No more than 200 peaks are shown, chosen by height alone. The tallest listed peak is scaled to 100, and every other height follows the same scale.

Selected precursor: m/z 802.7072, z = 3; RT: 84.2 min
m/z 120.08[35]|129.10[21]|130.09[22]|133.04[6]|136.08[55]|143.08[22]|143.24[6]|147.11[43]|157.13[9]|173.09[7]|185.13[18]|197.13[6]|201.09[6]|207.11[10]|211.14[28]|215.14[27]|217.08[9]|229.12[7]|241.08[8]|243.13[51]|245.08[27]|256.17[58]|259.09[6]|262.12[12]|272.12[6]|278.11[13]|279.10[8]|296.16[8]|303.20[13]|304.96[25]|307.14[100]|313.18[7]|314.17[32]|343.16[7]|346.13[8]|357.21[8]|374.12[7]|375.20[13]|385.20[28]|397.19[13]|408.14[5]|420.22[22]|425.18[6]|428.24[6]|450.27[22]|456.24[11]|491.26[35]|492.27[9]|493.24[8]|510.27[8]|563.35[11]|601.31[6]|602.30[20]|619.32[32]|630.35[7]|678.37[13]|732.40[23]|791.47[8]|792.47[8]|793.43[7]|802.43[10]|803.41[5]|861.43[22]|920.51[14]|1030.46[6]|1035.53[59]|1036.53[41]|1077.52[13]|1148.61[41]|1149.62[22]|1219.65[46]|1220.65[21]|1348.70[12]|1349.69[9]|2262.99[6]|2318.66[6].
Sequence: YGGFLLAAYDEESEELQAIC[+57.0215]K
ID confidence: 99%
Not ruled out: nothing close
Chemical formula: C107H160N24O37S; Monoisotopic mass: 2405.1097 Da; Precursor error: -4.1 ppm; Bonds covered: 9 of 20; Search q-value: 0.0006; Species: Mus musculus; Neutral mass: 2405.100 Da; Order not fixed by the main ion series: Y1-G3, L5-E12, S13-E15
Fragment assignments: y1 = 147.11 | y2 = 307.14 | y3 = 420.22 | y4 = 491.26 | y5 = 619.32 | y6 = 732.40 | y9 = 1077.52 | b3 = 278.11 | b4 = 425.18 | y1-H2O = 129.10 | y1-NH3 = 130.09 | y5-NH3 = 602.30 | a4 = 397.19 | internal LAA = 256.17 | internal GGF = 262.12 | internal LQA = 313.18 | internal DEE = 374.12 | internal GGFL = 375.20 | internal YDE = 408.14 | imm. F = 120.08 | imm. C(cam) = 133.04 | imm. Y = 136.08 | y4+i = 492.27

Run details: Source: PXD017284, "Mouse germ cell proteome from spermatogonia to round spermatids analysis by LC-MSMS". The sample is from Mus musculus. Conditions of this sample: material: male germ cells; fraction: fraction 2. The enzyme used for digestion was trypsin. Measured on Q Exactive HF (HCD).